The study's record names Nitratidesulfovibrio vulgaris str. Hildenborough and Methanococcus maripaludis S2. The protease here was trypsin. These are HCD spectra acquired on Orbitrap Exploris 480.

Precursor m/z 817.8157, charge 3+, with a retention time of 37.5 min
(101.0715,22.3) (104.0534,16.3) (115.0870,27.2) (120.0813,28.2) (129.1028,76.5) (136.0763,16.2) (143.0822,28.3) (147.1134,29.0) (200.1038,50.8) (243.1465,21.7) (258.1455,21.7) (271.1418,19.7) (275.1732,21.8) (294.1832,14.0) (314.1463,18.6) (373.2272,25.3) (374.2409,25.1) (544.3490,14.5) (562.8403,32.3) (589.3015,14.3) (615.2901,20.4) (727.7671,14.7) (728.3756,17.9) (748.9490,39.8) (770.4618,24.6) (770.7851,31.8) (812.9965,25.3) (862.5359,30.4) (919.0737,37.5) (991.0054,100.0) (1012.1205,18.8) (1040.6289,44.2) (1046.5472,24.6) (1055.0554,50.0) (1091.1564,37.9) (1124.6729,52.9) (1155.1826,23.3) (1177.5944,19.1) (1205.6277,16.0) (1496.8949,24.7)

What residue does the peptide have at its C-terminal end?
Residue: lysine (K).

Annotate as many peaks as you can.
imm Q 101.0715, a2 115.0870, imm F 120.0813, y1-H2O 129.1028, b2 143.0822, y1 147.1134, b3 200.1038, a4 243.1465, y2-NH3 258.1455, b4 271.1418, y2 275.1732, internal-KPF 373.2272, y3 374.2409, y5 544.3490, y10^2 562.8403, b7 615.2901, b8 728.3756, y13^2 748.9490, y14^2 812.9965, y15^2 862.5359, y16^2 919.0737, y17^2 1012.1205, y18^2 1040.6289, y19^2 1091.1564, y10 1124.6729, y21^2 1155.1826, y13 1496.8949

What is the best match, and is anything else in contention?
AAGATGWIVKPFKPEQLLAVVQK 99%